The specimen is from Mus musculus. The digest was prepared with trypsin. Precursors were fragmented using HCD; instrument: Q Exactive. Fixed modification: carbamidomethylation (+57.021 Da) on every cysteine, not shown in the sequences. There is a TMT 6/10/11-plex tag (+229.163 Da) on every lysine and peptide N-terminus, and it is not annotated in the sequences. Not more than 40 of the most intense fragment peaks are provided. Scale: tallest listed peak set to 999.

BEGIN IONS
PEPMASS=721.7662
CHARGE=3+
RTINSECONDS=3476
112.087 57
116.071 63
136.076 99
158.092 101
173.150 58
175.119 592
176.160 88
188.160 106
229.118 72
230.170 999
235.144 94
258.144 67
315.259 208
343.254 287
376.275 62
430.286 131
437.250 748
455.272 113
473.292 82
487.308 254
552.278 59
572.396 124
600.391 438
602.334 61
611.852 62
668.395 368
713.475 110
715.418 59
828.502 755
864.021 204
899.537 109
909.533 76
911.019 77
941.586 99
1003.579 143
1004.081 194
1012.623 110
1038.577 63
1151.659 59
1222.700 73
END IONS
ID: LSGLLDLALEKDYVR
Assignment confidence: 0.99
Alternatives: none in contention
Precursor mass error: +2.4 ppm; Intensity explained: 88%; Bond coverage: 13 of 14; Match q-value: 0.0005; Protein: Alpha-amylase 1 (Amy1, P00687)
Peak identities:
ion	m/z
immonium R-17	112.087
immonium Y	136.076
y1-17	158.092
y1	175.119
int LD	229.118
intact tag	230.170
int SGL	258.144
a1	315.259
b1	343.254
b2	430.286
y3	437.250
y5^2	455.272
int KD	473.292
b3	487.308
y4	552.278
a4	572.396
b4	600.391
int EKD	602.334
y8^2	611.852
y9^2	668.395
b5	713.475
int LEKD	715.418
b6	828.502
b12^2	864.021
y5	909.533
y14^2	911.019
b7	941.586
b8	1012.623
y6	1038.577
y7	1151.659
y8	1222.700